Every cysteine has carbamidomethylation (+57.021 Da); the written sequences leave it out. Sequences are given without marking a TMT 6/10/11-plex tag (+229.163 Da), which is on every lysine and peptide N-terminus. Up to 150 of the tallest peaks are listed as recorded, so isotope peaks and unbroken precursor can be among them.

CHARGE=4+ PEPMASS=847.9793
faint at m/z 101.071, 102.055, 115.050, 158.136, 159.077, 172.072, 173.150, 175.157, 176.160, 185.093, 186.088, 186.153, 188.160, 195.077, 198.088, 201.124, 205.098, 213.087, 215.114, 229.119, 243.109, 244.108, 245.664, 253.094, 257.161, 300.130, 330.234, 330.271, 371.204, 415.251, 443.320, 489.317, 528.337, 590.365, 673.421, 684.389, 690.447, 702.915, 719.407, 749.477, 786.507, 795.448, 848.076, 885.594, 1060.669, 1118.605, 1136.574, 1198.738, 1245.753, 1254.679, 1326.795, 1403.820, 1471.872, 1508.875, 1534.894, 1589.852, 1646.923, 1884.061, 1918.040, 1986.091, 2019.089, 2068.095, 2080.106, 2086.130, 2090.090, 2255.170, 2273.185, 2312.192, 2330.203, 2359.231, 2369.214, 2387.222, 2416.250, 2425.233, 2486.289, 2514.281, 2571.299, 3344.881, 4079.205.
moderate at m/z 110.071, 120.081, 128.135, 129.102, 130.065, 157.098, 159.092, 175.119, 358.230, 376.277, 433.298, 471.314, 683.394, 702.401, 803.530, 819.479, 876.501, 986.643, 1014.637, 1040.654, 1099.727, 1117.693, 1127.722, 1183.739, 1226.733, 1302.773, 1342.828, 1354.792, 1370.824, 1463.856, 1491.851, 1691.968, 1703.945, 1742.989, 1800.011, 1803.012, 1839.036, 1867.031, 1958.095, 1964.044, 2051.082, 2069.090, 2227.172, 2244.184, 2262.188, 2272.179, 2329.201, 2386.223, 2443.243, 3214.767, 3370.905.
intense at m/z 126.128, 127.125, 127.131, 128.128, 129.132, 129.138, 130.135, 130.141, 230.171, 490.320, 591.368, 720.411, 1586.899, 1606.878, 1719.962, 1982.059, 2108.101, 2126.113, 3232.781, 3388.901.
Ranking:
1) GQIKEIGWTDVGGWTGQGGSILGTKR (prob. 0.98)
Modifications: only the fixed ones; Elemental formula: C143[13C]12H249N38[15N]3O43; Calculated monoisotopic mass: 3387.8872 Da; Mass error: +0.3 ppm; Backbone bonds with an ion: 19 of 25; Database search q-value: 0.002; Order taken from the database: G1-Q2, G7-W8, G19-I21, G23-K25
Explained peaks: Imm-Q 101.071 | Imm-E 102.055 | tag reporter 126.128 | tag reporter 127.125 | tag reporter 127.131 | tag reporter 128.128 | tag reporter 128.135 | tag reporter 129.132 | tag reporter 129.138 | tag reporter 130.135 | tag reporter 130.141 | Imm-W 159.092 | y1 175.119 | whole tag 230.171 | int GQG 243.109 | int GQGG 300.130 | b2 415.251 | b3 528.337 | y4-NH3 673.421 | y4 690.447 | y5-NH3 786.507 | y13++ 795.448 | y5 803.530 | b4 885.594 | a5 986.643 | b5 1014.637 | y8 1060.669 | a6 1099.727 | y9 1117.693 | b6 1127.722 | y10 1245.753 | y11 1302.773 | a8 1342.828 | b8 1370.824 | y12 1403.820 | b9 1471.872 | b10 1586.899 | y14 1646.923 | y15 1703.945 | b12 1742.989 | b13 1800.011 | y16 1803.012 | y17 1918.040 | a14 1958.095 | b14 1986.091 | y18 2019.089 | y20-H2O 2244.184 | y20 2262.188 | y22-H2O 2486.289 | b25 3214.767 | precursor 3388.901

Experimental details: Origin (species): Homo sapiens. Proteins were digested with trypsin. Analysis was carried out on Q Exactive HF-X. Peaks come from MaxQuant's processed lists, in which most multiply charged fragments are given as 1+.